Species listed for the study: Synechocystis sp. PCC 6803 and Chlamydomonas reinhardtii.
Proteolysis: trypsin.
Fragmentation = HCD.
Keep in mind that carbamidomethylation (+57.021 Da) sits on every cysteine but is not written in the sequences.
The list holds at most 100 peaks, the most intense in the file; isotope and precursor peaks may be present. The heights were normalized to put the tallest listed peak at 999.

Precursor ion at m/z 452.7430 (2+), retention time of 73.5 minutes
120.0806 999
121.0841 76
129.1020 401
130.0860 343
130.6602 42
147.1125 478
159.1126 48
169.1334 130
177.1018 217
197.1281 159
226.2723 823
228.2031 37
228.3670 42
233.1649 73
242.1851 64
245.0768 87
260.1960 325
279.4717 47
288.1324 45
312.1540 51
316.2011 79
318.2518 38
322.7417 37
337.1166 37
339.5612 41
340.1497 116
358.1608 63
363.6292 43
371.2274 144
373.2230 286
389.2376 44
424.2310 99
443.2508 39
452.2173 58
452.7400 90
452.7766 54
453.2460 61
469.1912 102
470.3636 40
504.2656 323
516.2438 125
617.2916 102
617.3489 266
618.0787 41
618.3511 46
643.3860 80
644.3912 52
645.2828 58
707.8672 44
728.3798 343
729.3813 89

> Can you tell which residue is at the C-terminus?
K = lysine.

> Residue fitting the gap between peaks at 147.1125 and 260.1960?
Delta = 113.0835; match: leucine or isoleucine (L/I) (residue mass 113.0841).

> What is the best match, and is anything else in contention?
TWVEELK [good]

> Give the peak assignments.
147.1125: y1; 260.1960: y2; 389.2376: y3; 617.3489: y5; 288.1324: b2; 516.2438: b4; 645.2828: b5; 129.1020: y1-H2O; 130.0860: y1-NH3; 242.1851: y2-H2O; 371.2274: y3-H2O; 617.2916: a5; 452.7400: prec^2; 340.1497: internal VEE-H2O; 358.1608: internal VEE; 453.2460: prec^2 iso1; 618.3511: y5 iso1

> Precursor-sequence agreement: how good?
The mass error is +1.4 ppm, as the calculated m/z is 452.7424.

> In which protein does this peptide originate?
Chitinase domain-containing protein 1 (CHLRE_03g200650v5, A8IXP6, Chlamydomonas reinhardtii), residues 133 to 139.

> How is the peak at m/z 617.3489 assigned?
At m/z 617.3489 the ion is y5, which denotes the last 5 residues (VEELK), charge 1+.